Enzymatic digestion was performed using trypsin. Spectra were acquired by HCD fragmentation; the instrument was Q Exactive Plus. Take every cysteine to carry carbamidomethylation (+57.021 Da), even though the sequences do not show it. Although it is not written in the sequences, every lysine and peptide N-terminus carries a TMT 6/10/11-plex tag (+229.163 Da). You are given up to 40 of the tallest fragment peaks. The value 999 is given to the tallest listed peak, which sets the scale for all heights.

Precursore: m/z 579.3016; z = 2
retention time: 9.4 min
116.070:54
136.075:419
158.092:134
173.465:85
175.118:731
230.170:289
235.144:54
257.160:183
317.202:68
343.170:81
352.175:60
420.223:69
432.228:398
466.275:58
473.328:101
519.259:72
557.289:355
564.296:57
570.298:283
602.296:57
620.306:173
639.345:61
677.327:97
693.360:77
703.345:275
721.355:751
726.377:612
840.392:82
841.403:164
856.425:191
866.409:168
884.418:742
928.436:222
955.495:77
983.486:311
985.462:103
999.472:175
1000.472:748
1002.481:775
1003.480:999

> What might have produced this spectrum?
SDSTTYVR
Certainty: 99%

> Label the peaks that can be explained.
136.075,imm Y
158.092,y1-17
175.118,y1
230.170,tag ion
257.160,y2-17
317.202,b1
420.223,y3-17
432.228,b2
519.259,b3
570.298,parent-18^2
602.296,b4-18
620.306,b4
639.345,y5
693.360,a5
703.345,b5-18
721.355,b5
726.377,y6
841.403,y7
856.425,a6
866.409,b6-18
884.418,b6
955.495,a7
983.486,b7

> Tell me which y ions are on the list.
y1, y5, y6 and y7.

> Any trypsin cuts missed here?
Missed sites: 0.

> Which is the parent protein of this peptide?
C-1-tetrahydrofolate synthase, cytoplasmic (CTHT_0045900, G0S9H4, Chaetomium thermophilum), residues 180 to 187.

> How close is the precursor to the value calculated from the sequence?
From the calculated m/z, 579.3036, an error of -3.5 ppm follows.